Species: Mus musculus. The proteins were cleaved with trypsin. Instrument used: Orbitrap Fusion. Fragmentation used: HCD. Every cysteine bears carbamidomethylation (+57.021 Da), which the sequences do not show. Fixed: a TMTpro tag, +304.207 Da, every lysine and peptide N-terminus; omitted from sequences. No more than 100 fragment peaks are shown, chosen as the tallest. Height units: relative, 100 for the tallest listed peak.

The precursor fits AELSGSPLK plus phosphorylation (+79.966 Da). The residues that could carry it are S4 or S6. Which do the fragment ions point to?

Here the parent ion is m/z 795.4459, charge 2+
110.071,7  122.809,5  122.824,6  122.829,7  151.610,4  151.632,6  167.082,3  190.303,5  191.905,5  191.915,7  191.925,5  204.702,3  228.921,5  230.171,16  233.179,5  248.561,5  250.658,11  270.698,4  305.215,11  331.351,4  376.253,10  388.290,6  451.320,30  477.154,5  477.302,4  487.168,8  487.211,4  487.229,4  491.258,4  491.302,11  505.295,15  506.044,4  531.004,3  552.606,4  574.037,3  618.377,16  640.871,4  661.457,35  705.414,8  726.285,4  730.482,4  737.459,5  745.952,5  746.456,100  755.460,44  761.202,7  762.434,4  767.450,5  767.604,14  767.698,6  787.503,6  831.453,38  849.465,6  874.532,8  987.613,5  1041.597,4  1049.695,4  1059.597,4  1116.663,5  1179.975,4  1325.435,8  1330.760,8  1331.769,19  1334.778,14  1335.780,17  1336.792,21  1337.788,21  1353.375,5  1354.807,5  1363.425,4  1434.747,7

Assigned site S6: AELSGS(+79.97)PLK. The fragment evidence, b4 at 705.414 and b5 at 762.434, agrees with S6 but not with S4.

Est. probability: 99%
Matched peaks: precursor-H3PO4 2+ (746.456), b6-H3PO4 (831.453), y3 (661.457), y1 (451.320), b3 (618.377), b2 (505.295), tag ion (305.215), b1 (376.253), b4 (705.414), y6-H3PO4 (874.532), y5-H3PO4 (787.503), y8-H3PO4 (1116.663), y7-H3PO4 (987.613), y4-H3PO4 (730.482), b5 (762.434), a2 (477.302), b8-H3PO4 (1041.597)